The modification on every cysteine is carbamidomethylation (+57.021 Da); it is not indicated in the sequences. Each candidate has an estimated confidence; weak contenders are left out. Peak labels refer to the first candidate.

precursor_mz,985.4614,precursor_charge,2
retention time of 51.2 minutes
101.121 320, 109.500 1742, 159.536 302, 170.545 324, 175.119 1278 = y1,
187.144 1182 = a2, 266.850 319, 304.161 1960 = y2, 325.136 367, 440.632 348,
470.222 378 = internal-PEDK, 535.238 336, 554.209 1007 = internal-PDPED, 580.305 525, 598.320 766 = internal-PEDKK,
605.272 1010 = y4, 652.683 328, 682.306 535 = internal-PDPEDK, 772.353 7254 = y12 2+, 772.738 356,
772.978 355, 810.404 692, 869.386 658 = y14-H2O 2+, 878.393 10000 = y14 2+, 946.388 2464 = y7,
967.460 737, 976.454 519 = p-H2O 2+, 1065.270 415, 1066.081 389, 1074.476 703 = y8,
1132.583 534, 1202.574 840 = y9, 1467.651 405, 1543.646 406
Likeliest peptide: TIPDPEDKKPEDWDER
Confidence: 99%
Formula: C85H128N22O32
Share of listed intensity explained: 77%
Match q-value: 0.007
Neutral mass: 1968.908 Da
Order taken from the database: T1-I2, P3-D4, P5-D7, P10-D12, W13-D14

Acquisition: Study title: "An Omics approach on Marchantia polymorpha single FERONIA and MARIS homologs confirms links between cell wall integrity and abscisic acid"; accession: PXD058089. Source organism: Marchantia polymorpha. The digest was prepared with trypsin. The spectra come from Q Exactive Plus, and fragmentation was by HCD.